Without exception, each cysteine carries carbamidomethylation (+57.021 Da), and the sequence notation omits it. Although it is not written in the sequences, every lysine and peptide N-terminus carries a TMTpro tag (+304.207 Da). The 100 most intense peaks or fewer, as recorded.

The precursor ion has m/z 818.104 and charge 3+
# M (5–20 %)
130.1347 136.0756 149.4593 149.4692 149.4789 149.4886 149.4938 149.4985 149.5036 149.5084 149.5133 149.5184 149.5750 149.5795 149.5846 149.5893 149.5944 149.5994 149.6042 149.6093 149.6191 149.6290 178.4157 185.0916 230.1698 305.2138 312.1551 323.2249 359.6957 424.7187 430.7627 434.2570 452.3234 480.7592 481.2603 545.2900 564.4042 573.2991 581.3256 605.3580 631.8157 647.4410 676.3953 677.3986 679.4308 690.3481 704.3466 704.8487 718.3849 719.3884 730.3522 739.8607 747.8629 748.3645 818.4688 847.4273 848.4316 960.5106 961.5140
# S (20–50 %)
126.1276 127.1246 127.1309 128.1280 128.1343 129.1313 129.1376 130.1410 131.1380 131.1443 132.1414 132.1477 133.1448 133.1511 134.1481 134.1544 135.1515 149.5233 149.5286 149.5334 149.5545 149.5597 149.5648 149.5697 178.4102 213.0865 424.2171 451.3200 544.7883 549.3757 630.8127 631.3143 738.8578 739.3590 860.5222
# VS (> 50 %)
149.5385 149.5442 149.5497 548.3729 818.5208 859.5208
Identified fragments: 126.1276 tag reporter | 127.1246 tag reporter | 127.1309 tag reporter | 128.1280 tag reporter | 128.1343 tag reporter | 129.1313 tag reporter | 129.1376 tag reporter | 130.1347 tag reporter | 130.1410 tag reporter | 131.1380 tag reporter | 131.1443 tag reporter | 132.1414 tag reporter | 132.1477 tag reporter | 133.1448 tag reporter | 133.1511 tag reporter | 134.1481 tag reporter | 134.1544 tag reporter | 135.1515 tag reporter | 305.2138 intact tag | 312.1551 int(VPD) | 359.6957 b3++ | 424.2171 b4++ | 424.7187 b4++ M+1 | 434.2570 b1 | 451.3200 y1 | 452.3234 y1 M+1 | 480.7592 b5++ | 481.2603 b5++ M+1 | 544.7883 b6++ | 545.2900 b6++ M+1 | 548.3729 y2 | 549.3757 y2 M+1 | 573.2991 b7++ | 581.3256 b2 | 630.8127 b8++ | 631.3143 b8++ M+1 | 631.8157 b8++ M+2 | 647.4410 y3 | 704.3466 b9++ | 704.8487 b9++ M+1 | 718.3849 b3 | 719.3884 b3 M+1 | 738.8578 b10-H2O++ | 739.3590 b10-H2O++ M+1 | 739.8607 b10-H2O++ M+2 | 747.8629 b10++ | 748.3645 b10++ M+1 | 847.4273 b4 | 848.4316 b4 M+1 | 859.5208 y5 | 860.5222 y5 M+1 | 960.5106 b5 | 961.5140 b5 M+1
Candidate: EFHELQGDFSVPDVPK (very strong, 99%)
Modified residues: only the fixed ones
Intensity explained: 57%
Bonds covered: 14 of 15
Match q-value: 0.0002
Source protein: Vam6/Vps39-like protein (VPS39, Q96JC1)
Neutral mass: 2451.290 Da

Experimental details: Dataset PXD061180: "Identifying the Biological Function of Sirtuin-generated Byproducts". The sample was obtained from Homo sapiens. Sample details: strain: HCT116; material: cell lysate; extract: soluble fraction after 48-58 °C heat gradient; multiplexed treatments: water control, O-acetyl-ADP-ribose, ADP-ribose, nicotinamide, NAD, AMP (1 mM each). Digestion enzyme: trypsin. Instrument: Orbitrap Fusion Lumos (fragmentation by HCD).